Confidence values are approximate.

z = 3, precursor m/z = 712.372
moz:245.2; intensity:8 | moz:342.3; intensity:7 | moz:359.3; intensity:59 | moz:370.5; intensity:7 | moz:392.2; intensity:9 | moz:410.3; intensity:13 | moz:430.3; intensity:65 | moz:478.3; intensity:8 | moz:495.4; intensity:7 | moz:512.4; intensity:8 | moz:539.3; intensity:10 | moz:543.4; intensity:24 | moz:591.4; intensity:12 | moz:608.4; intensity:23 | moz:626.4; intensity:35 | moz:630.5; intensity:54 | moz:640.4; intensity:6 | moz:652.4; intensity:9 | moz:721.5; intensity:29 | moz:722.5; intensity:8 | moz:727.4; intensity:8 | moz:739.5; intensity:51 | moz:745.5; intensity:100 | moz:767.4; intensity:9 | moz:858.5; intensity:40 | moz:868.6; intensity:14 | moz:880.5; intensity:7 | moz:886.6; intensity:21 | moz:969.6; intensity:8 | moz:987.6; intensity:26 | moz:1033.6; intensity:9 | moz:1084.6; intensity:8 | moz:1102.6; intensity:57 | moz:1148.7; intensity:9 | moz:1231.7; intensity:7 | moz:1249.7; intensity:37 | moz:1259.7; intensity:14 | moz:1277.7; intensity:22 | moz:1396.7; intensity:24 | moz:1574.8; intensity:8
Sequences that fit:
* QVSPTIIFFDELDSLAPSR 0.99
PTMs: none
Intensity explained: 89%
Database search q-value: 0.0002
Precursor neutral mass: 2134.094 Da
Residues whose order the peaks leave open: Q1-I6, P17-R19
Fragment assignments:
m/z 245.2: y2-NH3
m/z 342.3: y3-NH3
m/z 359.3: y3
m/z 370.5: b7(2+)
m/z 430.3: y4
m/z 495.4: b5-H2O
m/z 543.4: y5
m/z 608.4: b6-H2O
m/z 626.4: b6
m/z 630.5: y6
m/z 721.5: b7-H2O
m/z 727.4: y7-H2O
m/z 739.5: b7
m/z 745.5: y7
m/z 858.5: y8
m/z 868.6: b8-H2O
m/z 886.6: b8
m/z 969.6: y9-H2O
m/z 987.6: y9
m/z 1033.6: b9
m/z 1084.6: y10-H2O
m/z 1102.6: y10
m/z 1148.7: b10
m/z 1231.7: y11-H2O
m/z 1249.7: y11
m/z 1259.7: b11-H2O
m/z 1277.7: b11
m/z 1396.7: y12
m/z 1574.8: b14-H2O

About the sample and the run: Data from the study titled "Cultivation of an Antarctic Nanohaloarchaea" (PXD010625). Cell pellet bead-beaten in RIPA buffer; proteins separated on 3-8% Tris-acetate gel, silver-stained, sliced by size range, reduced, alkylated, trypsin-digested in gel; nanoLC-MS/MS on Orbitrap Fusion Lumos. Sample conditions: run type: fraction series; organism: Candidatus Nanohaloarchaeum antarcticus with Halorubrum lacusprofundi (enrichment co-culture); material: cells (whole cell protein extract); extract: SDS-PAGE gel slice, in-gel trypsin digest; fraction: gel slice 95-175 kDa. Cleavage enzyme: trypsin. Instrument for these spectra: Orbitrap Fusion Lumos. Fragment tolerance: 0.5 m/z.